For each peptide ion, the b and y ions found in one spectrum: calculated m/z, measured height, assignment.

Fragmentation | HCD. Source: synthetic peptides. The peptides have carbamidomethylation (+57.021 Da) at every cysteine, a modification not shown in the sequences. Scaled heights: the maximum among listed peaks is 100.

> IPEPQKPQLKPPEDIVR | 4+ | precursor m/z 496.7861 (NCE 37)
175.1190 23 y1
211.1441 6 b2
364.7005 5 y6(2+)
387.2714 13 y3
413.2269 61 y7(2+)
502.2984 13 y4
548.9859 17 y14(3+)
631.3409 8 y5
646.3721 22 y11(2+)
693.3930 6 b6
710.4196 8 y12(2+)
728.3937 37 y6
822.9752 7 y14(2+)
825.4465 100 y7
953.5414 12 y8
1066.6255 6 y9
1291.7368 9 y11

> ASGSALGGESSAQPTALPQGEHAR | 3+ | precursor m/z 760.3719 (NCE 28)
159.0764 7 b2
175.1190 4 y1
216.0979 5 b3
246.1561 2 y2
303.1299 6 b4
374.1670 14 b5
397.6988 28 y7(2+)
454.2408 5 y8(2+)
487.2511 13 b6
489.7594 2 y9(2+)
540.2833 2 y10(2+)
544.2725 3 b7
569.2791 7 y5
588.8096 26 y11(2+)
601.2940 3 b8
697.3376 5 y6
730.3366 9 b9
731.8735 3 y14(2+)
775.3895 5 y15(2+)
794.3904 100 y7
817.3687 3 b10
839.9108 3 y16(2+)
868.4215 11 y17(2+)
896.9323 34 y18(2+)
904.4007 2 b11
907.4744 16 y8
953.4743 13 y19(2+)
975.4378 5 b12
978.5115 10 y9
988.9929 6 y20(2+)
1032.5089 3 y21(2+)
1061.0197 3 y22(2+)
1079.5592 5 y10
1103.4963 17 b13
1176.6119 43 y11
1304.6705 3 y12
1372.6339 3 b16

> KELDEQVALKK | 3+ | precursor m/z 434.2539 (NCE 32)
147.1128 24 y1
194.6496 1 y3(2+)
230.1681 14 y4(2+)
243.6316 1 b4(2+)
258.1448 8 b2
275.2078 53 y2
279.7023 7 y5(2+)
308.1529 4 b5(2+)
343.7316 1 y6(2+)
371.2289 19 b3
372.1821 2 b6(2+)
388.2918 32 y3
408.2529 1 y7(2+)
421.7163 1 b7(2+)
459.3289 100 y4
465.7664 3 y8(2+)
486.2558 37 b4
522.3084 3 y9(2+)
558.3973 35 y5
577.8244 3 b10(2+)
586.8297 3 y10(2+)
615.2985 29 b5
686.4559 3 y6
743.3570 20 b6
815.4985 1 y7
842.4254 3 b7
930.5255 3 y8
1026.5466 1 b9
1043.6095 1 y9

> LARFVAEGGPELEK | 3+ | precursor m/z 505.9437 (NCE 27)
147.1128 15 y1
185.1284 3 b2
276.1554 13 y2
294.1868 9 b5(2+)
308.1711 59 y5(2+)
329.7054 8 b6(2+)
336.6818 17 y6(2+)
341.2296 5 b3
365.1925 5 y7(2+)
389.2395 17 y3
394.2267 8 b7(2+)
422.7374 6 b8(2+)
451.2481 2 b9(2+)
465.2324 1 y9(2+)
488.2980 4 b4
518.2820 9 y4
587.3664 48 b5
615.3348 48 y5
658.4035 69 b6
666.3513 9 y12(2+)
672.3563 25 y6
701.8699 24 y13(2+)
729.3777 100 y7
787.4461 30 b7
844.4676 15 b8
858.4203 30 y8
901.4890 17 b9
929.4575 16 y9
1127.5844 2 b11

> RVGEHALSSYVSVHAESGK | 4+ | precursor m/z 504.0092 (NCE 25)
147.1128 24 y1
290.1535 93 b5(2+)
291.1663 6 y3
314.6561 33 y6(2+)
325.6721 100 b6(2+)
382.2141 48 b7(2+)
407.7063 10 y8(2+)
420.2089 6 y4
425.7301 16 b8(2+)
442.2408 18 b4
455.2332 5 y13(3+)
469.2462 14 b9(2+)
491.2460 32 y5
508.2635 12 b14(3+)
531.9426 10 b15(3+)
550.7778 21 b10(2+)
574.9568 16 b16(3+)
579.2997 31 b5
582.2882 27 y11(2+)
600.3120 15 b11(2+)
603.9675 7 b17(3+)
622.9746 7 b18(3+)
625.8042 73 y12(2+)
628.3049 49 y6
643.8280 22 b12(2+)
650.3369 17 b6
682.3463 59 y13(2+)
717.8648 24 y14(2+)
727.3734 14 y7
814.4053 35 y8
913.4738 10 y9

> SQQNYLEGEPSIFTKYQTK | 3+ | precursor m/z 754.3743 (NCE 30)
147.1128 14 y1
216.0979 52 b2
248.1605 13 y2
344.1565 14 b3
458.1994 7 b4
458.2504 8 y7(2+)
514.7924 7 y8(2+)
539.2824 17 y4
558.3084 5 y9(2+)
606.8348 100 y10(2+)
621.2627 14 b5
667.3774 10 y5
671.3561 7 y11(2+)
699.8668 36 y12(2+)
734.3468 8 b6
764.3881 48 y13(2+)
768.4250 19 y6
820.9302 38 y14(2+)
902.4618 18 y15(2+)
915.4935 38 y7
959.4833 19 y16(2+)
1023.5126 17 y17(2+)
1028.5775 8 y8
1115.6095 10 y9
1212.6624 64 y10
1398.7263 16 y12

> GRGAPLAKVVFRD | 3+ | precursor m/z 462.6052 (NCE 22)
134.0448 16 y1
220.1242 10 b5(2+)
276.6663 8 b6(2+)
312.1848 9 b7(2+)
318.1792 15 y5(2+)
342.1884 6 b4
376.2323 18 b8(2+)
382.2267 34 y6(2+)
417.7452 16 y7(2+)
425.7665 69 b9(2+)
437.2143 31 y3
475.3007 20 b10(2+)
536.2827 80 y4
552.3253 37 b6
623.3624 100 b7
635.3511 99 y5
751.4573 10 b8
763.4461 12 y6
834.4832 6 y7

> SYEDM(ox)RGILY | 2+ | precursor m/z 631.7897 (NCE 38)
182.0812 100 y1
251.1026 68 b2
295.1652 54 y2
380.1452 4 b3
428.1687 3 b7(2+)
495.1722 3 b4
621.3719 18 y5
768.4073 30 y6
798.3087 9 b6
855.3301 51 b7
883.4342 20 y7
968.4142 47 b8
1012.4768 40 y8
1081.4983 10 b9

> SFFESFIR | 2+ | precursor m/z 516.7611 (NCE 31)
175.1190 7 y1
235.1077 26 b2
261.6554 1 y4(2+)
288.2030 3 y2
382.1761 3 b3
399.7109 3 y6(2+)
435.2714 5 y3
473.2451 1 y7(2+)
511.2187 1 b4
522.3035 41 y4
651.3461 41 y5
798.4145 100 y6
945.4828 1 y7

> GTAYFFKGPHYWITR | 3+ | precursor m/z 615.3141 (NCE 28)
159.0764 16 b2
175.1190 6 y1
230.1135 5 b3
276.1666 8 y2
369.7003 2 y5(2+)
389.2507 7 y3
393.1768 6 b4
438.2298 4 y6(2+)
486.7561 4 y7(2+)
515.2668 22 y8(2+)
540.2453 2 b5
553.7745 12 b10(2+)
575.3300 18 y4
579.3143 28 y9(2+)
635.3062 7 b11(2+)
652.8486 58 y10(2+)
687.3137 1 b6
726.3828 100 y11(2+)
728.3458 1 b12(2+)
738.3933 18 y5
784.8879 1 b13(2+)
807.9144 72 y12(2+)
815.4086 1 b7
835.4117 1 b14(2+)
843.4330 56 y13(2+)
872.4301 1 b8
875.4523 2 y6
969.4828 1 b9
972.5050 7 y7
1029.5265 20 y8
1106.5417 1 b10
1157.6215 2 y9
1304.6898 1 y10